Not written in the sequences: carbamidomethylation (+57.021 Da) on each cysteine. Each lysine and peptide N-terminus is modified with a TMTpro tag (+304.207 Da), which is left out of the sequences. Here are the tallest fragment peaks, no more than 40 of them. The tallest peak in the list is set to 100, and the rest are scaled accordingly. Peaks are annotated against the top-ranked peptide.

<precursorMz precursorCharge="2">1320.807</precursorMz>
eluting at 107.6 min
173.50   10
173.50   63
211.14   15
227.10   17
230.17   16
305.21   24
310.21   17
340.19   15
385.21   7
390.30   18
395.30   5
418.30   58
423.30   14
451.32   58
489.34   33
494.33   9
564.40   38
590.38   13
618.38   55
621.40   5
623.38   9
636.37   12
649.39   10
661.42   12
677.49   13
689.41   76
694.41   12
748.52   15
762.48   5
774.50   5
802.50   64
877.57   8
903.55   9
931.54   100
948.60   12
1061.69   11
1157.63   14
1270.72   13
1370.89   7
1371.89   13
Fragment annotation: 451.32: y1 +K; 564.40: y2 +L; 677.49: y3 +I; 748.52: y4 +A; 877.57: y5 +E; 948.60: y6 +A; 1061.69: y7 +L; 1370.89: y10 +PLV; 418.30: b1 +L; 489.34: b2 +A; 618.38: b3 +E; 689.41: b4 +A; 802.50: b5 +L; 931.54: b6 +E; 1157.63: b8 +PE; 1270.72: b9 +L; 390.30: a1; 590.38: a3; 661.42: a4; 774.50: a5; 903.55: a6; 211.14: internal-LP; 227.10: internal-EP; 310.21: internal-PLV; 340.19: internal-LEP; 385.21: internal-AEAL; 423.30: internal-LPLV; 494.33: internal-PLVLA; 623.38: internal-PLVLAE; 649.39: internal-PELPLV; 305.21: whole tag
Ranked matches:
#1 LAEALEPELPLVLAEAILK, 0.99
Mods: only the fixed ones
Monoisotopic mass: 2639.6010 Da
Explained intensity: 84%
Precursor neutral mass: 2639.599 Da

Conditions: Sample from Rattus norvegicus. Conditions of this sample: material: whole brain. Cleavage enzyme: trypsin. Peptides were fragmented with HCD and the spectra were recorded on Orbitrap Fusion.